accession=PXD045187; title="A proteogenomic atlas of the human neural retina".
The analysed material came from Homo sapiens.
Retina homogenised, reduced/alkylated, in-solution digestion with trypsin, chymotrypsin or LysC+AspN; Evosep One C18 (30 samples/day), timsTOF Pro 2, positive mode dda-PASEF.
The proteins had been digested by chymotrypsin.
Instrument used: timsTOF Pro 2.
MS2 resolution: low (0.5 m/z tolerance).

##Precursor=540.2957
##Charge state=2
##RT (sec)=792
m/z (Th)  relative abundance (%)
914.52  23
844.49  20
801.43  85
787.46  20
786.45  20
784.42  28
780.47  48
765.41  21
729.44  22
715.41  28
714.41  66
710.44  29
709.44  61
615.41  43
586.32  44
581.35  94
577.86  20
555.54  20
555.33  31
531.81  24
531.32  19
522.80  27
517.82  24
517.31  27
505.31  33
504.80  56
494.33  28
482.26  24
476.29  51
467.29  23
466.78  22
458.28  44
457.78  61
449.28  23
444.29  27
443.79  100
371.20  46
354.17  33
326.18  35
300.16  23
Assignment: AGGNAKSKSLF
ID confidence: 0.99
Formula: C47H78N14O15 | Precursor error: -0.2 ppm | Share of listed intensity explained: 58% | Observed mass: 1078.577 Da
Matched peaks:
300.16 → b4
354.17 → b5-NH3
371.20 → b5
457.78 → b10++
476.29 → y9++ or y4-H2O
482.26 → b6-NH3
494.33 → y4
504.80 → y10++
531.32 → prec-H2O++
581.35 → y5
586.32 → b7
709.44 → y6
710.44 → y6 isotope
714.41 → b8
715.41 → b8 isotope
780.47 → y7
784.42 → b9-NH3
801.43 → b9
914.52 → b10